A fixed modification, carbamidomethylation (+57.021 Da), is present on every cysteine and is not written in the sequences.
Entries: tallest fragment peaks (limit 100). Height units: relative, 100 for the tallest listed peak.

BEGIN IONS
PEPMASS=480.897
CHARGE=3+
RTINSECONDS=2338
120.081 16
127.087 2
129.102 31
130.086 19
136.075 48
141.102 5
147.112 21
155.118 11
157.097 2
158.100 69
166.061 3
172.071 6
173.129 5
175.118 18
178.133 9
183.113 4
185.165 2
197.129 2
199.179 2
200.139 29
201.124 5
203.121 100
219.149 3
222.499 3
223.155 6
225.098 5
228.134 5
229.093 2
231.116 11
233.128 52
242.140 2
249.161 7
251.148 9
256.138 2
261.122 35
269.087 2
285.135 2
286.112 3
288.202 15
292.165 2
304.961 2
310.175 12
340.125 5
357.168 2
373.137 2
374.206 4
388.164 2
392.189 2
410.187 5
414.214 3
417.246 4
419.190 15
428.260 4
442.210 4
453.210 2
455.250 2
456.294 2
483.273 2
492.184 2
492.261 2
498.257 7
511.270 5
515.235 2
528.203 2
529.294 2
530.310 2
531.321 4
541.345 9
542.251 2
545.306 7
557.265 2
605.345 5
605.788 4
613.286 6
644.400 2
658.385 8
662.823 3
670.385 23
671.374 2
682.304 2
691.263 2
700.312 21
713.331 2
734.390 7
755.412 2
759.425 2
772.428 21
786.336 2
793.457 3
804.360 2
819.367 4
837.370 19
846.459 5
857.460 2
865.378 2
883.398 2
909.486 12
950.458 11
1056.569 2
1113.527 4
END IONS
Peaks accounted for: 203.121 (a2); 136.075 (imm Y); 129.102 (y1-H2O); 147.112 (y1); 700.312 (y6); 130.086 (y1-NH3); 837.370 (y7); 419.190 (y7 2+); 310.175 (y2); 950.458 (y8); 231.116 (b2); 498.257 (y4); 613.286 (y5); 340.125 (internal HSD); 410.187 (y7-H2O 2+); 374.206 (internal PYL); 819.367 (y7-H2O); 1113.527 (y9); 605.788 (y10 2+); 414.214 (internal YLH); 292.165 (y2-H2O); 682.304 (y6-H2O); 453.210 (internal LHSD); 557.265 (y9 2+)
Peptide call: MVPYLHSDSTYK [high]
Elemental formula: C65H97N15O20S
Theoretical neutral mass: 1439.6755 Da
Share of listed intensity explained: 41%
Bonds covered: 9 of 11
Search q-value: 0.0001
Protein: tRNA (guanine(10)-N(2))-methyltransferase TRMT11 (Trmt11, Q9CWH5)
Location: 98-109
Species: Mus musculus
Precursor neutral mass: 1439.669 Da
Order not shown by the fragments: M1-V2, S9-T10

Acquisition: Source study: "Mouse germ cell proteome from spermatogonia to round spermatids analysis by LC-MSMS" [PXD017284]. The sample originates from Mus musculus. Sample details: material: male germ cells; fraction: fraction 3. Digestion enzyme: trypsin. Spectra were acquired by HCD fragmentation; the instrument was Q Exactive HF.